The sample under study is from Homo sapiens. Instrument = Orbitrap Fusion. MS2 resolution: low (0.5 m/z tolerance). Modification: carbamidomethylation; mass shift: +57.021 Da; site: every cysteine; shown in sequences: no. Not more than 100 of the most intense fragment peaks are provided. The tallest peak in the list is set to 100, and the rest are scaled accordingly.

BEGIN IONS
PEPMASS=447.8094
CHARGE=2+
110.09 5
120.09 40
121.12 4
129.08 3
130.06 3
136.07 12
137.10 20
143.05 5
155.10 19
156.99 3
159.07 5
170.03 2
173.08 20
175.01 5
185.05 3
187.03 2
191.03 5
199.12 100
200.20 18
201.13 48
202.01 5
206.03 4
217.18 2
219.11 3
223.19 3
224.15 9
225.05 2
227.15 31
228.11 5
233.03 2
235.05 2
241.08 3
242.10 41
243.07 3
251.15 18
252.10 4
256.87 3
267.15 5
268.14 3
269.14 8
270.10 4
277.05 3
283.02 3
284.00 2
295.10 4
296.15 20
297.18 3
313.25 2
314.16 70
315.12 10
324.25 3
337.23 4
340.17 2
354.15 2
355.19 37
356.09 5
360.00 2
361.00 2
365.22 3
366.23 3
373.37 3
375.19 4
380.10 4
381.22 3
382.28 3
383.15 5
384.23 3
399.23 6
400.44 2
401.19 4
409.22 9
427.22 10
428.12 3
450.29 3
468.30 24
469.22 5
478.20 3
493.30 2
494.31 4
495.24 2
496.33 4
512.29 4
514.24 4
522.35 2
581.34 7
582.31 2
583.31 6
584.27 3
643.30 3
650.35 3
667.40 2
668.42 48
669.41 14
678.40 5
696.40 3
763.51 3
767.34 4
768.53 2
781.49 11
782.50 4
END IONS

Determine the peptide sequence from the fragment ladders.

Precursor (2+) at m/z 447.8094: neutral mass 893.604 Da.

y series | from C-terminus | start H2O + H+ (19.018):
y 155.10: +136.08 = a stretch that the mass alone does not identify
y 242.10: +87.00 = S
y 355.19: +113.09 = L/I
y 468.30: +113.11 = L/I
y 581.34: +113.04 = L/I
y 668.42: +87.08 = S
y 781.49: +113.07 = L/I
Mass difference, last y ion to MH+: 113.12 = L/I

Take a proton (1.007) as the start and read the b series from the N-terminus:
b2 227.15: +226.14 = a gap that could be E + P, or L/I + L/I
b3 314.16: +87.01 = S
b4 427.22: +113.06 = L/I

Reading, N- to C-terminus: LLSLLLS[136.08] (unresolved stretches are given as masses). Mass does not tell L from I, so L stands for either.

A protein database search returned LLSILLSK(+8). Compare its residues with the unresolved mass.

K(+8) accounts for the 136.08 gap (calc. 136.109).
Its calculated mass is 893.604 Da, and the precursor gives 893.604.

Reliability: 0.98
Matched peaks:
y1-H2O 137.10
y1 155.10
a2 199.12
y2-H2O 224.15
b2 227.15
y2 242.10
b3-H2O 296.15
b3 314.16
y3-H2O 337.23
y3 355.19
y3 13C 356.09
b4-H2O 409.22
b4 427.22
b4 13C 428.12
y4-H2O 450.29
y4 468.30
y4 13C 469.22
b5-H2O 522.35
y5 581.34
y5 13C 582.31
y6-H2O 650.35
y6 668.42
y6 13C 669.41
y7-H2O 763.51
y7 781.49
y7 13C 782.50